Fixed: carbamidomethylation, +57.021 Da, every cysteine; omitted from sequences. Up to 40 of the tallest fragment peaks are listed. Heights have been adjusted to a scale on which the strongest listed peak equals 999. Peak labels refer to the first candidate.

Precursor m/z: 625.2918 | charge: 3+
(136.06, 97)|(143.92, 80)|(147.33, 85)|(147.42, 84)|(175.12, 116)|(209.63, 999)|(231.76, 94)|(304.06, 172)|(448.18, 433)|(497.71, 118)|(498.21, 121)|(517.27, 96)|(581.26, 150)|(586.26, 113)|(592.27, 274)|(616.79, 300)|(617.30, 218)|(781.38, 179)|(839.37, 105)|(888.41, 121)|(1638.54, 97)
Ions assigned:
175.12,y1 +R
581.26,y5
781.38,y7 +TV
839.37,y15++
592.27,y16+++ +P
497.71,b9++
517.27,y5-CH4SO
498.21,b9++ iso1
Sequences that fit:
1. VPEDETAHDVTVTM[Oxidation]SAR (prob. 0.90)
Theoretical neutral mass: 1872.8524 Da
Mass error: +0.6 ppm
Cleavages seen: 6 of 16
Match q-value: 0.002
From protein: DNA sliding clamp PCNA (PCNA1, A0A125YTT1)
Observed mass: 1872.854 Da
Order taken from the database: E3-D9, T11-V12, T13-A16

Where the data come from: Sample species: Toxoplasma gondii. Enzyme: trypsin. Tandem mass spectra were obtained on Q Exactive HF.